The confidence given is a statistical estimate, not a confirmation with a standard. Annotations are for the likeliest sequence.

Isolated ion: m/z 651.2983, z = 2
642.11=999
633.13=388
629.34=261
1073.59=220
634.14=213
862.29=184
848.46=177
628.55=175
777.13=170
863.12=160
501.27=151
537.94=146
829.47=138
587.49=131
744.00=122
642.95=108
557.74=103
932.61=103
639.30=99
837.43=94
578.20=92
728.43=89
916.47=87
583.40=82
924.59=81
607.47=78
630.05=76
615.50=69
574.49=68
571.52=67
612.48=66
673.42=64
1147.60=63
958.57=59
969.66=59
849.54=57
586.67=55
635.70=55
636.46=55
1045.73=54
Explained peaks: [(501.27, "y3 +WC(cam)K(+8)"), (629.34, "y4 +Q"), (728.43, "y5 +V"), (829.47, "y6 +T"), (958.57, "y7 +E"), (1073.59, "y8 +D"), (673.42, "b6"), (1147.60, "b9 +QWC(cam)"), (642.11, "prec-H2O^2")]
Leading candidate: VEDETVQWC(cam)K(+8), very high
Formula: C49[13C]6H84N12[15N]2O20S | Calculated mass: 1300.5849 Da | Error: -2.2 ppm | Matched intensity: 37% | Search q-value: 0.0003 | Precursor neutral mass: 1300.582 Da | Order not fixed by the main ion series: V1-E2, W8-C9

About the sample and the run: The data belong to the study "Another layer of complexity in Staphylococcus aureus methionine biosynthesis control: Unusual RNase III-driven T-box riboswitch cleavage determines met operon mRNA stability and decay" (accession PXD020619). Source species: Staphylococcus aureus subsp. aureus str. Newman. Proteolytic enzyme: trypsin. Fragmented using CID. Fragment m/z values are accurate only to about 0.5.